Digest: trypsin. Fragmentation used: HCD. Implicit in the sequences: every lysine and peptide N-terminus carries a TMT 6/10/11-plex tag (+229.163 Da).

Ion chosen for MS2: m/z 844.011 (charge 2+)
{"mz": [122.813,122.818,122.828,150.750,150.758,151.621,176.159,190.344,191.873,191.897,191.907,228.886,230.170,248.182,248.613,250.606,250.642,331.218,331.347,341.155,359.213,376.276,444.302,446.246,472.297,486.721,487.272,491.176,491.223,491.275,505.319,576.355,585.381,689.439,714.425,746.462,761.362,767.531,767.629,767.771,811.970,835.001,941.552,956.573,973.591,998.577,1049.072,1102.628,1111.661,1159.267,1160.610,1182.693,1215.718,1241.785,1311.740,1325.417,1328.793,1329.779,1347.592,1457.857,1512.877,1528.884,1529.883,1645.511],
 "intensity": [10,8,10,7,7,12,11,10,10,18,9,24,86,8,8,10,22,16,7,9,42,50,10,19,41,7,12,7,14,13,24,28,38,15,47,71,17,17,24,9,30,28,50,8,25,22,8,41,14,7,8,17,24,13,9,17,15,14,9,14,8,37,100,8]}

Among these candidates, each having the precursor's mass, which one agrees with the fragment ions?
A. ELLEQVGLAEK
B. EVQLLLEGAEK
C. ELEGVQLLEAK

Choice A (ELLEQVGLAEK). Matches among the b and y ions: 18 for A, 8 for B and 10 for C.

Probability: 99%
Annotation: y1 (376.276) | y2 (505.319) | y3 (576.355) | y4 (689.439) | y5 (746.462) | y7 (973.591) | y8 (1102.628) | y9 (1215.718) | y10 (1328.793) | b1 (359.213) | b2 (472.297) | b3 (585.381) | b4 (714.425) | b6 (941.552) | b7 (998.577) | b8 (1111.661) | b9 (1182.693) | b10 (1311.740) | y7-NH3 (956.573) | a1 (331.218) | a2 (444.302) | parent-H2O++ (835.001) | whole tag (230.170)